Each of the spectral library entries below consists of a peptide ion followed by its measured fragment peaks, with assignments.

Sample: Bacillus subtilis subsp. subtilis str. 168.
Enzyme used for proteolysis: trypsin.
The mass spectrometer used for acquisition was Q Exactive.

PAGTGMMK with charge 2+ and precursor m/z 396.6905
104.053/20.50 (imm(M))
120.081/7.64
129.103/35.25 (y1-H2O)
130.087/34.11 (y1-NH3)
141.102/96.00 (a2)
147.113/45.19 (y1)
169.097/37.82 (b2)
175.120/3.00
185.165/8.86
189.071/2.39 (int(GM))
198.088/4.83 (int(GTG-H2O))
207.114/1.34
210.219/5.60
213.162/1.57
216.099/4.84 (int(GTG))
226.119/8.45 (b3)
233.166/3.37
260.143/8.50 (y2-H2O)
268.131/1.98
269.124/3.26
271.140/12.49
272.109/1.48 (int(TGM-H2O))
278.154/44.04 (y2)
287.135/3.95 (int(AGTG))
290.118/4.16 (int(TGM))
309.157/4.33 (b4-H2O)
319.143/3.23
324.167/6.68
325.152/1.79
327.168/2.80 (b4)
329.131/1.78
342.177/15.03
347.139/9.13 (int(GTGM))
366.178/9.14 (b5-H2O)
374.239/3.72
384.187/9.69 (b5)
390.181/1.86
400.164/6.87
402.181/9.63
409.195/6.59 (y3)
418.175/8.22
439.230/22.91
455.209/2.36
456.194/1.88
460.169/2.58
466.215/12.84 (y4)
467.230/1.46
473.218/8.87
478.182/2.88
487.240/1.76
497.218/7.56 (b6-H2O)
515.229/11.72 (b6)
531.205/6.37
549.224/2.19
567.264/9.91 (y5)
570.271/5.44
579.326/13.28
606.277/4.57 (y6-H2O)
624.285/61.38 (y6)
659.303/2.09
677.313/4.68 (y7-H2O)
678.394/3.27
695.323/100.00 (y7)
792.375/24.45 (prec)
Probability: 99%

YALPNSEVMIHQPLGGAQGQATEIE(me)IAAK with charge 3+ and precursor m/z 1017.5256
104.017/4.48
110.072/3.16 (imm(H))
129.103/10.21 (y1-H2O)
130.086/4.33 (y1-NH3)
136.076/30.83 (imm(Y))
147.113/6.86 (y1)
159.092/3.48
183.149/5.95
190.035/6.33
200.176/4.96
207.113/35.84 (a2)
210.315/17.11
212.102/16.66 (int(PN))
213.160/9.34
218.150/8.40 (y2)
224.041/8.44
227.104/5.36
228.133/2.77 (int(LGG))
235.108/100.00 (b2)
266.125/7.24 (int(HQ))
289.188/14.21 (y3)
299.137/6.51 (int(PNS))
303.171/2.87
348.193/5.70 (b3)
360.202/4.35
364.154/3.80
402.269/5.14 (y4)
428.177/9.69 (int(PNSE))
518.747/8.69
545.330/7.25 (y5)
623.806/2.78
659.294/2.72
723.345/2.81
725.368/4.21
772.363/2.72
809.896/2.78
826.903/2.65
856.412/2.69 (b8-H2O)
888.494/9.08 (y8)
896.119/2.88
908.427/8.15
959.535/10.85 (y9)
960.520/3.17
967.007/2.74 (y19++)
967.495/6.79
976.970/3.32
980.217/2.80
989.536/3.12
1036.484/22.09
1144.610/13.05 (y11)
1145.633/3.59
1238.630/3.21
1246.631/3.21 (y24++)
1343.701/5.24 (y13)
1344.134/4.74
1353.673/12.06
1457.748/5.17 (y15)
1667.893/25.27 (y17)
1668.874/12.30
1706.724/3.03
1724.967/3.19
1950.948/14.10
2606.320/10.77 (y25)
2703.386/58.84 (y26)
Probability: 85%

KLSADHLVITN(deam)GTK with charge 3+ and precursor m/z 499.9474
101.109/2.53 (a1)
110.072/18.86 (imm(H))
120.081/31.45
129.102/47.09 (y1-H2O)
130.086/12.72 (y1-NH3)
136.076/3.15
144.081/3.70
147.113/20.32 (y1)
162.091/6.93
175.118/3.15
185.165/6.57
197.165/5.33
201.123/4.54
207.113/100.00
210.846/8.29
213.159/1.40
215.138/1.61
225.158/1.86 (b2-NH3)
235.108/12.12
248.160/3.74 (y2)
253.093/1.63
260.198/2.11
304.804/1.81
305.182/22.78 (y3)
312.677/3.94
369.219/2.91
373.680/2.02
374.703/2.56 (b7-NH3++)
383.167/2.01
383.216/4.49 (b7++)
400.149/2.62
402.195/2.08 (y4-H2O)
411.161/3.00 (int(SADH))
418.755/1.49
420.210/12.73 (y4)
434.243/3.22
447.214/4.19
471.304/6.03
490.732/6.12
498.254/1.41 (b5-NH3)
503.241/1.42 (y5-H2O)
505.172/2.42
515.282/3.84 (b5)
521.256/13.68 (y5)
524.246/5.60
548.284/10.07
588.294/1.52
616.331/1.54 (y6-H2O)
623.316/2.68
634.339/15.73 (y6)
635.313/3.98 (b6-NH3)
635.325/6.62
637.332/3.64
652.341/25.24 (b6)
663.315/10.07
685.866/1.73
715.386/2.16
733.411/13.66 (y7)
736.390/1.64
764.359/45.34
774.345/1.95
846.495/3.70 (y8)
956.381/1.35
1256.651/7.79 (y12)
Probability: 99%